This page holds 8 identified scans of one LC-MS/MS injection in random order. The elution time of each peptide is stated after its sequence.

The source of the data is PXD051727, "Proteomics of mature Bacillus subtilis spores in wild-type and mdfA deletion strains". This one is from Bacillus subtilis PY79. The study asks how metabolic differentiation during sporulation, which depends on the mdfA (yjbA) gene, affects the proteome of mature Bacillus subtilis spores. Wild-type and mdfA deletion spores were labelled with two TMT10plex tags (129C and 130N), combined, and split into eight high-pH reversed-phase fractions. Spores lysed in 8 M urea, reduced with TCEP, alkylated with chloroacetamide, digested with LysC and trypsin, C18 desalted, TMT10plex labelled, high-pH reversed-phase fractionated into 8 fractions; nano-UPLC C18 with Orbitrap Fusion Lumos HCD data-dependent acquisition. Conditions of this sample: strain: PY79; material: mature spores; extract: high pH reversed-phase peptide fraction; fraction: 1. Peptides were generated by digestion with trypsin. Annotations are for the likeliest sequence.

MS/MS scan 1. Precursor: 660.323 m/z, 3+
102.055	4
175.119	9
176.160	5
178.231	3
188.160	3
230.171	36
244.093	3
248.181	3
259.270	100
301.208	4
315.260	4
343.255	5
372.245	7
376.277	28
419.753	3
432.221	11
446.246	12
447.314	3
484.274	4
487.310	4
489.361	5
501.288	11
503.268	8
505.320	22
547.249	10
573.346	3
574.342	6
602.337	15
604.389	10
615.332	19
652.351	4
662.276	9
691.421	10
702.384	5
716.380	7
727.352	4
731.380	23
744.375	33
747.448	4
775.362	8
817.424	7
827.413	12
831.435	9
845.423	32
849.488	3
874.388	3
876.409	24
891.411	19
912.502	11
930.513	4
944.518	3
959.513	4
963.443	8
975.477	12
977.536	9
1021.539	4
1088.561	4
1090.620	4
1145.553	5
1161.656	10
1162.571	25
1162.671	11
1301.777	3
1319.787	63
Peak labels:
175.119 y(1) +R
432.221 y(3) +QE
547.249 y(4) +D
662.276 y(5) +D
775.362 y(6) +L
876.409 y(7) +T
975.477 y(8) +V
1088.561 y(9) +I
301.208 b(1) +(tmt)-A
372.245 b(2) +A
501.288 b(3) +E
615.332 b(4) +N
744.375 b(5) +E
891.411 b(6) +M(ox)
727.352 b(5)-NH3
827.413 b(6)-CH4SO
874.388 b(6)-NH3
716.380 a(5)
102.055 imm(E)
230.171 cleaved tag
ID: (tmt)-AAENEM(ox)IVTLDDQER
Probability: 99%
Probable co-eluting peptide: (tmt)-TDGVENIGDGTSVEK(tmt) [z=3] - y(1) 376.277, b(2) 446.246, b(3) 503.268, y(2) 505.320, b(4) 602.337, y(3) 604.389, y(4) 691.421, b(5) 731.380, b(6) 845.423, y(6) 849.488, y(8) 1021.539
Eluted at 45.1 min

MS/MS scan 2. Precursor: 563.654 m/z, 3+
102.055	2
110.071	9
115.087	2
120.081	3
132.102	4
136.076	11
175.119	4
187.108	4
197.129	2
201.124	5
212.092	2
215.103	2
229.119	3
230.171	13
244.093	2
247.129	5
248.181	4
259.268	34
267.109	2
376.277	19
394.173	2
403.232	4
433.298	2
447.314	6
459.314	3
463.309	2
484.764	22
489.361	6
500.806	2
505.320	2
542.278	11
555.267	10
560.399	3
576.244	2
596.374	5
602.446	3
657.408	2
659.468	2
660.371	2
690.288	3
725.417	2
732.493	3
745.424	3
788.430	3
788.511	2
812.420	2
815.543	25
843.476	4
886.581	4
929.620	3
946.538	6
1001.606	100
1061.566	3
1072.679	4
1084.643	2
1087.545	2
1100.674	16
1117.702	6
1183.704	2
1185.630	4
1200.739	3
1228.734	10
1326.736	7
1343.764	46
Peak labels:
132.102 y(1) +L
247.129 y(2) +D
815.543 b(3) +(tmt)-K(tmt)ID
886.581 b(4) +A
1001.606 b(5) +D
1100.674 b(6) +V
1228.734 b(7) +Q
1343.764 b(8) +D
229.119 y(2)-H2O
1326.736 b(8)-NH3
1072.679 a(6)
1200.739 a(7)
187.108 DV-CO internal
215.103 DV internal
244.093 QD internal
230.171 cleaved tag
ID: (tmt)-K(tmt)IDADVQDVDL
Probability: 99%
Eluted at 63.1 min

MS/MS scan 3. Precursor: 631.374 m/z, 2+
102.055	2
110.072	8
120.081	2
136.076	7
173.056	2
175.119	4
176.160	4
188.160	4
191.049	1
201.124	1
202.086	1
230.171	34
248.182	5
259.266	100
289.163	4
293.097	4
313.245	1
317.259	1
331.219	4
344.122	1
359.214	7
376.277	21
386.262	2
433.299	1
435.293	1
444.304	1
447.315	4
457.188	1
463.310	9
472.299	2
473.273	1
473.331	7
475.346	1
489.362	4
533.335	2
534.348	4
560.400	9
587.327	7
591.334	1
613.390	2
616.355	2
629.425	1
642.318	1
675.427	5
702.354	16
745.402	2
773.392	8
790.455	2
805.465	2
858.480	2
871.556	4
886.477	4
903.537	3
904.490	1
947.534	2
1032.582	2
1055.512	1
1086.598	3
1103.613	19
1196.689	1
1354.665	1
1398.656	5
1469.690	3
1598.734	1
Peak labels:
376.277 y(1) +K(tmt)
489.362 y(2) +I
560.400 y(3) +A
675.427 y(4) +D
790.455 y(5) +D
903.537 y(6) +L
359.214 b(1) +(tmt)-E
472.299 b(2) +L
587.327 b(3) +D
702.354 b(4) +D
773.392 b(5) +A
886.477 b(6) +I
331.219 a(1)
444.304 a(2)
745.402 a(5)
858.480 a(6)
102.055 imm(E)
230.171 cleaved tag
ID: (tmt)-ELDDAIK(tmt)
Probability: 99%
Eluted at 45.4 min

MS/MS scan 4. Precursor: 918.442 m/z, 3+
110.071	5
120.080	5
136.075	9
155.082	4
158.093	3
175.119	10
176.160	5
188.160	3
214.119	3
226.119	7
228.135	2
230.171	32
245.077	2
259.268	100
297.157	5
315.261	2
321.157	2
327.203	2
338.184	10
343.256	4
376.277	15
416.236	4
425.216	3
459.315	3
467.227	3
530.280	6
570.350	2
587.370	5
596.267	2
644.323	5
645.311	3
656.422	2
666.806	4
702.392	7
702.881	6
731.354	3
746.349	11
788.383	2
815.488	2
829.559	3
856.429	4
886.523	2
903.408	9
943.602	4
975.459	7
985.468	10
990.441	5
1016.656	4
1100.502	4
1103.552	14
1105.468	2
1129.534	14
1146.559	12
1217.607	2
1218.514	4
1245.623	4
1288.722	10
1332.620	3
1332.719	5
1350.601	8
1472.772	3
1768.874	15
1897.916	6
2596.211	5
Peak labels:
175.119 y(1) +R
338.184 y(2) +Y
467.227 y(3) +E
596.267 y(4) +E
856.429 y(6) +FL
985.468 y(7) +E
1100.502 y(8) +D
1350.601 y(10) +SY
343.256 b(1) +(tmt)-I
829.559 b(3) +K(tmt)E
943.602 b(4) +N
1288.722 b(7) +TED
1768.874 b(11)
1897.916 b(12) +E
158.093 y(1)-NH3
321.157 y(2)-NH3
1472.772 b(9)-H2O
315.261 a(1)
120.080 imm(F)
136.075 imm(Y)
230.171 cleaved tag
ID: (tmt)-IK(tmt)ENTEDDSYDEFLEEYR
Probability: 99%
Eluted at 68.4 min

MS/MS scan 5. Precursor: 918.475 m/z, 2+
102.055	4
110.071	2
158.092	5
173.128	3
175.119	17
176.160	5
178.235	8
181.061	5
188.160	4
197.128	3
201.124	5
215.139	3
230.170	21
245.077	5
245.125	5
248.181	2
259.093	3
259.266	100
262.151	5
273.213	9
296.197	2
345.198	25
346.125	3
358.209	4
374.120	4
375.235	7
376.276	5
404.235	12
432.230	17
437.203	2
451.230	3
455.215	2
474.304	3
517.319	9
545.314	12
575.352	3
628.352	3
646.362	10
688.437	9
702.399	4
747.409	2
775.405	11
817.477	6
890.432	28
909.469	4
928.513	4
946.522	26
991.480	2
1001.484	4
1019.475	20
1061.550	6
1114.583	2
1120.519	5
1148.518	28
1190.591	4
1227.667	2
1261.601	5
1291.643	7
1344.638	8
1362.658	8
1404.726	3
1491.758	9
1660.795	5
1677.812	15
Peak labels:
175.119 y(1) +R
262.151 y(2) +S
375.235 y(3) +L
474.304 y(4) +V
575.352 y(5) +T
688.437 y(6) +L
817.477 y(7) +E
946.522 y(8) +E
1061.550 y(9) +D
1190.591 y(10) +E
1291.643 y(11) +T
1404.726 y(12) +L
1491.758 y(13) +S
345.198 b(1) +(tmt)-D
432.230 b(2) +S
545.314 b(3) +L
646.362 b(4) +T
775.405 b(5) +E
890.432 b(6) +D
1019.475 b(7) +E
1148.518 b(8) +E
1261.601 b(9) +L
1362.658 b(10) +T
158.092 y(1)-NH3
245.125 y(2)-NH3
358.209 y(3)-NH3
928.513 y(8)-H2O
628.352 b(4)-H2O
1344.638 b(10)-H2O
404.235 a(2)
517.319 a(3)
747.409 a(5)
991.480 a(7)
1120.519 a(8)
909.469 precursor-H2O 2+
173.128 SL-CO internal
197.128 LT-H2O internal
201.124 SL internal
215.139 LT internal
245.077 ED internal
259.093 EE internal
346.125 TED internal
374.120 EDE internal
102.055 imm(E)
230.170 cleaved tag
ID: (tmt)-DSLTEDEELTVLSR
Probability: 99%
Eluted at 64.3 min

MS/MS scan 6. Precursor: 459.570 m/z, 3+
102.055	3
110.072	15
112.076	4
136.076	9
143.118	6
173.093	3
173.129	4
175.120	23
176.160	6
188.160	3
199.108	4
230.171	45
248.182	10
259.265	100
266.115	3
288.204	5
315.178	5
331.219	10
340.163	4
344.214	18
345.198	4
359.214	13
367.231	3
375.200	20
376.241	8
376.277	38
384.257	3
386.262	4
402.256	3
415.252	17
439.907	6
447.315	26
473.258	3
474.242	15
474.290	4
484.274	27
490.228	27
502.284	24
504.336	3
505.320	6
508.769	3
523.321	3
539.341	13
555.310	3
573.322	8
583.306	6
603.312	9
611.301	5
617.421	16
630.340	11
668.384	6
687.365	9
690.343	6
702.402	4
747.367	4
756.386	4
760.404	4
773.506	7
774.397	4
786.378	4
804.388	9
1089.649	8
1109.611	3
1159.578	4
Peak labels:
175.120 y(1) +R
375.200 y(3) +AE
490.228 y(4) +D
603.312 y(5) +L
690.343 y(6) +S
747.367 y(7) +G
804.388 y(8) +G
344.214 b(1) +(tmt)-N
415.252 b(2) +A
502.284 b(3) +S
573.322 b(4) +A
630.340 b(5) +G
687.365 b(6) +G
774.397 b(7) +S
786.378 y(8)-H2O
484.274 b(3)-H2O
555.310 b(4)-H2O
756.386 b(7)-H2O
474.290 a(3)
102.055 imm(E)
230.171 cleaved tag
ID: (tmt)-NASAGGSLDAER
Probability: 99%
Eluted at 18.0 min

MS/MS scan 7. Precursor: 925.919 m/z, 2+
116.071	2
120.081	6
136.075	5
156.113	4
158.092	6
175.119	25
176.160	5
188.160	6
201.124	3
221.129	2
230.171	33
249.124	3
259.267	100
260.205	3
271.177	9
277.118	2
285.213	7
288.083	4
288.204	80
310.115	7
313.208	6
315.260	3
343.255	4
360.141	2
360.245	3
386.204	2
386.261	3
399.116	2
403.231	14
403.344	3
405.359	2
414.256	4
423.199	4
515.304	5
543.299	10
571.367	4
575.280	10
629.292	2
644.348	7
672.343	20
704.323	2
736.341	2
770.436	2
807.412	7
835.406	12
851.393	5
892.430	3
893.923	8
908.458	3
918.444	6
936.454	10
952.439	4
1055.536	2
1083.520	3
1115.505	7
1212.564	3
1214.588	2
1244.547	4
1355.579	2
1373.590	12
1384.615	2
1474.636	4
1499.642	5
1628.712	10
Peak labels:
175.119 y(1) +R
288.204 y(2) +L
403.231 y(3) +D
575.280 y(5) +GD
704.323 y(6) +E
851.393 y(7) +F
952.439 y(8) +T
1115.505 y(9) +Y
1244.547 y(10) +E
1373.590 y(11) +E
1474.636 y(12) +T
736.341 b(4)
158.092 y(1)-NH3
271.177 y(2)-NH3
386.204 y(3)-NH3
1355.579 y(11)-H2O
414.256 b(2)-CH4SO
543.299 b(3)-CH4SO
672.343 b(4)-CH4SO
835.406 b(5)-CH4SO
936.454 b(6)-CH4SO
1083.520 b(7)-CH4SO
1212.564 b(8)-CH4SO
1384.615 b(10)-CH4SO
1499.642 b(11)-CH4SO
893.923 precursor-CH4SO 2+
288.083 GDD internal
360.141 TEE internal
120.081 imm(F)
136.075 imm(Y)
230.171 cleaved tag
ID: (tmt)-M(ox)TEEYTFEGDDLR
Probability: 99%
Eluted at 47.9 min

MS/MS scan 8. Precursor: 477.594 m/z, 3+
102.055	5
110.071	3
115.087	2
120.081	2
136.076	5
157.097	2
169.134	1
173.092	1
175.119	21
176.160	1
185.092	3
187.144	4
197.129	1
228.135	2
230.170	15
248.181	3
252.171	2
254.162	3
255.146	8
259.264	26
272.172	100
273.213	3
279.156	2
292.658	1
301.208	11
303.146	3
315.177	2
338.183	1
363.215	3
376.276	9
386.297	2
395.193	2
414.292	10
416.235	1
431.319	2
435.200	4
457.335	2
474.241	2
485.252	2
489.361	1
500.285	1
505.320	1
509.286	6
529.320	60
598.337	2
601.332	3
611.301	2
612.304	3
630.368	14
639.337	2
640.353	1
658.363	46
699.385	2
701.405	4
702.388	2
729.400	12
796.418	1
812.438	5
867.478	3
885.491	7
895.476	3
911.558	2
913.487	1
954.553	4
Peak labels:
175.119 y(1) +R
272.172 y(2) +P
500.285 y(4) +ID
601.332 y(5) +T
301.208 b(1) +(tmt)-A
414.292 b(2) +L
529.320 b(3) +D
658.363 b(4) +E
729.400 b(5) +A
254.162 y(2)-H2O
255.146 y(2)-NH3
292.658 y(5)-NH3 2+
640.353 b(4)-H2O
812.438 b(6)-H2O
913.487 b(7)-H2O
273.213 a(1)
386.297 a(2)
630.368 a(4)
701.405 a(5)
173.092 AT internal
102.055 imm(E)
230.170 cleaved tag
ID: (tmt)-ALDEATTIDPR
Probability: 99%
Eluted at 43.7 min